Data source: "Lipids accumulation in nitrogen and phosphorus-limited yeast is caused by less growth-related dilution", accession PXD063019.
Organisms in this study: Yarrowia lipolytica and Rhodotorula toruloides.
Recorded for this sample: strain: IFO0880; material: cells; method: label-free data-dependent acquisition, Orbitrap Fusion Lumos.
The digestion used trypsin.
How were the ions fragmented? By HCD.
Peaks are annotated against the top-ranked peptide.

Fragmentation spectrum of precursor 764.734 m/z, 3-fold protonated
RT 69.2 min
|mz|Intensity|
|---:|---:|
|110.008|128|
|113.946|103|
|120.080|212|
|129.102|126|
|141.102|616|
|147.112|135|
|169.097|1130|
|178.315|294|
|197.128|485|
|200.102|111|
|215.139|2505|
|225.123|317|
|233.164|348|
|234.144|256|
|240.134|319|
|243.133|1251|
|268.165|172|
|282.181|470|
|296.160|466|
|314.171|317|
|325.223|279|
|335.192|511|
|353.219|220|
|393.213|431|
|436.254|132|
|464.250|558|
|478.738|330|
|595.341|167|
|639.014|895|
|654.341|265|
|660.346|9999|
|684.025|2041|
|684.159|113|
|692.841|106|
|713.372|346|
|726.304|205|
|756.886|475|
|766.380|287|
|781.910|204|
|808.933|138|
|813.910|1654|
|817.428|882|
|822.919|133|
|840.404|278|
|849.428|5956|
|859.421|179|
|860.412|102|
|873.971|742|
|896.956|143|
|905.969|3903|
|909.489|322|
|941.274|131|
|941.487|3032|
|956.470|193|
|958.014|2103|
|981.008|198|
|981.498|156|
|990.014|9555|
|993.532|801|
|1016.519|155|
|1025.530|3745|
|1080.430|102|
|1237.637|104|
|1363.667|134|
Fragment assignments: 147.112 [y1], 234.144 [y2], 335.192 [y3], 713.372 [y12++], 756.886 [y13++], 813.910 [y14++], 905.969 [y16++], 941.487 [y17++], 990.014 [y18++], 660.346 [y18+++], 1025.530 [y19++], 684.025 [y19+++], 243.133 [b2], 314.171 [b3], 595.341 [b6], 849.428 [b16++], 129.102 [y1-H2O], 781.910 [y14-CH4SO++], 873.971 [y16-CH4SO++], 896.956 [y16-H2O++], 909.489 [y17-CH4SO++], 958.014 [y18-CH4SO++], 981.008 [y18-H2O++], 981.498 [y18-NH3++], 993.532 [y19-CH4SO++], 1016.519 [y19-H2O++], 225.123 [b2-H2O], 296.160 [b3-H2O], 393.213 [b4-H2O], 464.250 [b5-H2O], 215.139 [a2], 141.102 [int AP-CO], 169.097 [int AP], 240.134 [int APA], 282.181 [int IAP], 353.219 [int IAPA], 120.080 [Imm-F]
Candidate peptides:
  EIAPAIANSGVLREEM[Oxidation]FITSK | near certain
PTMs: oxidation on M16
Elemental formula: C100H166N26O33S
Theoretical neutral mass: 2291.1831 Da
Intensity explained: 89%
Observed mass: 2291.180 Da
Residues whose order the peaks leave open: E1-I2, G10-M16, F17-I18